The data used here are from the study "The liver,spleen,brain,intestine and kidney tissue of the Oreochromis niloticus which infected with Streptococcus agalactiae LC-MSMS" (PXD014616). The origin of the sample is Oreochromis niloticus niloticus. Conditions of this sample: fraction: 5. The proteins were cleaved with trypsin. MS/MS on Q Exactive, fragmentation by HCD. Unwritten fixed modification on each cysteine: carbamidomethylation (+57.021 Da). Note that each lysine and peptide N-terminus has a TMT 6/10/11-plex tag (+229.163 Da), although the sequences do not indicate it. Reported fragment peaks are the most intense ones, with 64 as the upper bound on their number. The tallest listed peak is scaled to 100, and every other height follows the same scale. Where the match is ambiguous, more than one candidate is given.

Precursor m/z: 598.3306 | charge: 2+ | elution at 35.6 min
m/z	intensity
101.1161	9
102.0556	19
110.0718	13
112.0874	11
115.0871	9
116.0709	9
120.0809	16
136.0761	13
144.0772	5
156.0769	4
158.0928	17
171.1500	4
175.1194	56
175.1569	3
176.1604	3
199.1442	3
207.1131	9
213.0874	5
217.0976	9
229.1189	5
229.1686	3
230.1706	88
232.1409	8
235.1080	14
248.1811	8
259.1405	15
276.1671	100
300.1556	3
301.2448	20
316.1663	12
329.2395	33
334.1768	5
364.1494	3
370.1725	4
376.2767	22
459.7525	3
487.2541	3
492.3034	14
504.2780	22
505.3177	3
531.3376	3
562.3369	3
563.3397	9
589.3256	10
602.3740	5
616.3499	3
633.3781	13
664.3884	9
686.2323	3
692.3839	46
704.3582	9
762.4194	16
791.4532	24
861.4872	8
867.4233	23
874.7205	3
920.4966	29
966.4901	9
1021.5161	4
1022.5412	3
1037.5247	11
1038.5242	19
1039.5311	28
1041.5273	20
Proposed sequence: VYAEVETR
Confidence: confident, 99%
PTMs: only the fixed ones | Elemental formula: C50[13C]4H87N12[15N]O17 | Mass error: +1.6 ppm | Intensity explained: 66% | Bond coverage: 7 of 7 | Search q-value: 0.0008 | Source protein: Exocyst complex component 2 (EXOC2, I3JGS7) | Protein's organism: Oreochromis niloticus | Measured neutral mass: 1194.647 Da | Order not shown by the fragments: none
Ions assigned:
mz,ion
175.12,y1+ +R
276.17,y2+ +T
504.28,y4+ +VE
704.36,y6+ +AE
867.42,y7+ +Y
329.24,b1+ +V
492.30,b2+ +Y
563.34,b3+ +A
692.38,b4+ +E
791.45,b5+ +V
920.50,b6+ +E
158.09,y1-NH3+
259.14,y2-NH3+
487.25,y4-NH3+
301.24,a1+
664.39,a4+
589.33,p-H2O++
207.11,internal YA-CO
229.12,internal EV
235.11,internal YA
300.16,internal AEV
364.15,internal YAE
102.06,Imm-E
112.09,Imm-R-NH3
136.08,Imm-Y
230.17,intact tag